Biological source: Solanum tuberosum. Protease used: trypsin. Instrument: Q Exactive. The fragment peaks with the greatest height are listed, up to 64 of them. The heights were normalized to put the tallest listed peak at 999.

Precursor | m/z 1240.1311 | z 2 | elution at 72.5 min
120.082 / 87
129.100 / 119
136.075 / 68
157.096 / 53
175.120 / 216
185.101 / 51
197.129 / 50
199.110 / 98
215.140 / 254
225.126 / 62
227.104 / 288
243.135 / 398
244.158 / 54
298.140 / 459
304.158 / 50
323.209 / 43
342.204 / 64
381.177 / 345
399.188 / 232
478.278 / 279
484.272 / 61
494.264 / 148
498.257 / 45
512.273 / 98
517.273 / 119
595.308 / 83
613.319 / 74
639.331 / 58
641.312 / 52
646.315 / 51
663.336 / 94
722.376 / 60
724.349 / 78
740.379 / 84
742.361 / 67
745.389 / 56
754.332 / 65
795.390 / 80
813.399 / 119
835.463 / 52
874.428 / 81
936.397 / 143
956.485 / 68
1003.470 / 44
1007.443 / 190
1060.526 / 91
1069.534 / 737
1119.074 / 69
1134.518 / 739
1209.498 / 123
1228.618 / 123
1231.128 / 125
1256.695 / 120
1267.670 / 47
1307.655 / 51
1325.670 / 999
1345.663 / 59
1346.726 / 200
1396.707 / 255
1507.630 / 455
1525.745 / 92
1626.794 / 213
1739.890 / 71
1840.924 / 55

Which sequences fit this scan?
{"ELVPEATITEAPPKEEVENVER": "99%"}

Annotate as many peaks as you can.
175.12	y1
197.13	internal VP
199.11	internal PE-28
215.14	a2
225.13	b2-18
227.10	internal PE
243.14	b2
298.14	internal PEA
304.16	y2
323.21	internal PPK
342.20	b3
399.19	internal PEAT
512.27	internal PEATI
517.27	y4
613.32	internal PEATIT
639.33	b6
646.32	y5
663.34	y11(2+)
722.38	b7-18
740.38	b7
745.39	y6
835.46	b8-18
874.43	y7
956.49	y17(2+)
1003.47	y8
1060.53	y19-18(2+)
1069.53	y19(2+)
1119.07	y20(2+)
1228.62	y10
1231.13	prec-18(2+)
1307.66	y11-18
1325.67	y11
1396.71	y12
1525.75	y13
1626.79	y14
1739.89	y15
1840.92	y16

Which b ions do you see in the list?
b2, b3, b6 and b7.